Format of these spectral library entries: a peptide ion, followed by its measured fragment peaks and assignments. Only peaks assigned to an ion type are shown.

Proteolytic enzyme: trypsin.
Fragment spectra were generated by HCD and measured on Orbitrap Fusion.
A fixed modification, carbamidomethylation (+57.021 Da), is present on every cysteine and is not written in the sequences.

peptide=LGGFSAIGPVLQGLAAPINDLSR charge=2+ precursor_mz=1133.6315
175.118 26.61 (y1)
183.148 28.44 (internal PI-CO)
201.123 20.67 (internal LS)
211.144 26.17 (internal PI)
325.186 22.08 (internal PIN)
375.234 24.45 (y3)
515.260 18.79 (b6-H2O)
533.271 35.18 (b6)
814.439 70.36 (y7)
885.475 34.81 (y8)
956.514 34.06 (y9)
1126.618 40.55 (y11)
1254.672 25.81 (y12)
1367.762 24.49 (y13)
1368.766 27.12 (y13 M+1)
1563.881 46.56 (y15)
1620.904 100.00 (y16)
1733.986 18.19 (y17)
Probability correct: 0.99

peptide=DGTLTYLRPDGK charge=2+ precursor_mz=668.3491
129.102 28.65 (y1-H2O)
136.076 30.61 (Imm-Y)
147.112 27.80 (y1)
204.134 48.04 (y2)
256.093 43.45 (b3-H2O)
274.103 67.61 (b3)
369.177 52.34 (b4-H2O)
659.337 45.08 (parent-H2O++)
685.400 29.40 (y6)
848.462 60.18 (y7)
949.509 100.00 (y8)
1062.595 29.82 (y9)
Probability correct: 0.99

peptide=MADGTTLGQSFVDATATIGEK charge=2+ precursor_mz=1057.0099
187.144 78.08 (internal TL-CO)
215.139 39.70 (internal TL)
318.111 19.14 (b3)
333.176 80.86 (y3)
446.261 33.98 (y4)
547.307 46.17 (y5)
559.217 27.10 (b6-H2O)
618.346 30.62 (y6)
672.302 20.39 (b7-H2O)
719.392 32.06 (y7)
790.429 36.91 (y8)
905.455 47.95 (y9)
1004.521 32.67 (y10)
1151.591 35.62 (y11)
1238.624 75.44 (y12)
1349.664 19.27 (y13-NH3)
1350.658 23.58 (y13-NH3 M+1)
1423.703 100.00 (y14)
1536.781 32.37 (y15)
Probability correct: 0.99

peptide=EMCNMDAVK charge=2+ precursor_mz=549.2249
129.102 57.17 (y1-H2O)
130.086 50.19 (y1-NH3)
133.043 71.91 (Imm-C(cam))
147.112 100.00 (y1)
233.095 59.65 (a2)
243.079 24.27 (b2-H2O)
246.181 32.71 (y2)
275.080 24.68 (internal CN)
317.218 41.18 (y3)
403.110 27.64 (b3-H2O)
410.670 13.01 (y7-NH3++)
419.183 26.48 (y7++)
432.154 17.17 (internal NMDA)
432.244 45.13 (y4)
563.284 40.63 (y5)
660.301 13.67 (y6-NH3)
677.326 78.61 (y6)
820.330 20.99 (y7-NH3)
837.356 94.67 (y7)
Probability correct: 0.99